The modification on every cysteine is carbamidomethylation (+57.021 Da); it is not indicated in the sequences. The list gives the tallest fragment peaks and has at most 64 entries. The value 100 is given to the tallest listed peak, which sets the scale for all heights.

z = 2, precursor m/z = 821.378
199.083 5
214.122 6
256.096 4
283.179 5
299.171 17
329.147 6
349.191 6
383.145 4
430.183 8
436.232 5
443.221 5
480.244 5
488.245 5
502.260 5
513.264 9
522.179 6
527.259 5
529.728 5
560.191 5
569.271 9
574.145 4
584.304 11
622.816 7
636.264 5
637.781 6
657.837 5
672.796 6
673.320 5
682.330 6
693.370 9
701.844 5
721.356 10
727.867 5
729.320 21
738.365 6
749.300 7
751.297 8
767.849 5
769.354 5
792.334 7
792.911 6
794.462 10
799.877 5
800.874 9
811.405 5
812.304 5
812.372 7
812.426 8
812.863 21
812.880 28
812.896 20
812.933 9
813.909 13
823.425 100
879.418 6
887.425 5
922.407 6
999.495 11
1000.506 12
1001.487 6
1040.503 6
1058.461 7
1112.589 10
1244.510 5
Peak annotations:
| m/z | ion |
|---|---|
| 636.264 | y5 |
| 751.297 | y6 |
| 1058.461 | y9 |
| 529.728 | y9^2 |
| 1244.510 | y11 |
| 729.320 | y13^2 |
| 299.171 | b3 |
| 513.264 | b5 |
| 584.304 | b6 |
| 721.356 | b7 |
| 693.370 | a7 |
| 812.372 | precursor-18^2 |
| 812.863 | precursor-17^2 |
| 329.147 | NVD internal |
Leading candidate: ALNVDAHGLDEMDNK
Est. probability: 0.99
Calculated monoisotopic mass: 1640.7464 Da | Explained intensity: 24% | Cleavages seen: 8 of 14 | Residues whose order the peaks leave open: A1-L2, G8-L9, E11-K15

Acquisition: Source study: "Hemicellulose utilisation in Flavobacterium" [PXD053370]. Sample: Flavobacterium sp. F52. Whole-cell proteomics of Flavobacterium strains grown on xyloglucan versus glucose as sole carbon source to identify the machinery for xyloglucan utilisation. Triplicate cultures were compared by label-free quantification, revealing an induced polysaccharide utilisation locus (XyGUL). Conditions of this sample: strain: DSM2064 (UW101); material: whole cells; medium: minimal A medium with xyloglucan. Digest: trypsin. Tandem mass spectra were obtained on Orbitrap Fusion.